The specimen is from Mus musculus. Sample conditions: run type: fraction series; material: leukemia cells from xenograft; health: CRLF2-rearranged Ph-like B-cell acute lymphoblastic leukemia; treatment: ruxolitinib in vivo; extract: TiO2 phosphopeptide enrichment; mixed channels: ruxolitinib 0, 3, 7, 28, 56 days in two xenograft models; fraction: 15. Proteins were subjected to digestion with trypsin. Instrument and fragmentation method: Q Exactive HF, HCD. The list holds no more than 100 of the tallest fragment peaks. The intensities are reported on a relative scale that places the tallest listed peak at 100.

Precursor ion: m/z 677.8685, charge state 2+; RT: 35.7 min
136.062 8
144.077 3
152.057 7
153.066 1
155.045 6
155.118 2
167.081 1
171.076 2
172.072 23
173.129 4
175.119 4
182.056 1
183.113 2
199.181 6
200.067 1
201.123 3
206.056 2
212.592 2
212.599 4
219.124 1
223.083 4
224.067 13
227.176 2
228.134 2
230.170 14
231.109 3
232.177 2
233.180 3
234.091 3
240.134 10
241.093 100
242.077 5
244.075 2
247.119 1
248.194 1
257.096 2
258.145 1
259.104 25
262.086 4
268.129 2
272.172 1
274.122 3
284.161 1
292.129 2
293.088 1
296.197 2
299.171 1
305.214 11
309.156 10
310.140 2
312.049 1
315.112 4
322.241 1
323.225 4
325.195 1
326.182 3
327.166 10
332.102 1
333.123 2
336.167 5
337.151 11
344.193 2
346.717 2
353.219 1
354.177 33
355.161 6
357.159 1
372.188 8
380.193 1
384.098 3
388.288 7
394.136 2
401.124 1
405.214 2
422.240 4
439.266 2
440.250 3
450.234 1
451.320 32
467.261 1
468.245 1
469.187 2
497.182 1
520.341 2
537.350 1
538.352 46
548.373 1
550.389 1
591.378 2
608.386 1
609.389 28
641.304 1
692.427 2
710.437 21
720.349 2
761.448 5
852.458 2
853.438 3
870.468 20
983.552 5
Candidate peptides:
1. NGSLIC[Carbamidomethyl]TASK[TMTpro] - 99%
PTMs: carbamidomethylation on C6 and a TMTpro tag on K10 | Molecular formula: C50[13C]7H100N14[15N]2O19S | Calculated mass: 1353.7247 Da | Precursor error: -1.7 ppm | Intensity explained: 71% | Cleavages seen: 8 of 9 | Protein: Coronin-1C (Coro1c, Q9WUM4) | Precursor neutral mass: 1353.722 Da | Residues the ladder does not order: N1-G2
Interpreted peaks: a2+ at 144.08, b2-NH3+ at 155.05, b2+ at 172.07, int. SL-CO at 173.13, int. SL-H2O at 183.11, int. LI-CO at 199.18, int. SL at 201.12, int. LI at 227.18, a3+ at 231.11, int. C[Carbamidomethyl]T-CO at 234.09, int. GSL-H2O at 240.13, b3-H2O+ at 241.09, b3-NH3+ at 242.08, int. C[Carbamidomethyl]T-H2O at 244.08, int. GSL at 258.15, b3+ at 259.10, int. C[Carbamidomethyl]T at 262.09, int. IC[Carbamidomethyl] at 274.12, whole tag at 305.21, int. C[Carbamidomethyl]TA-H2O at 315.11, int. C[Carbamidomethyl]TA at 333.12, a4+ at 344.19, b4-H2O+ at 354.18, b4-NH3+ at 355.16, b4+ at 372.19, y1+ at 451.32, b5-H2O+ at 467.26, b5-NH3+ at 468.25, y2-H2O+ at 520.34, y2+ at 538.35, y3-H2O+ at 591.38, y3+ at 609.39, y4-H2O+ at 692.43, y4+ at 710.44, y5-H2O+ at 852.46, y5-NH3+ at 853.44, y5+ at 870.47, y6+ at 983.55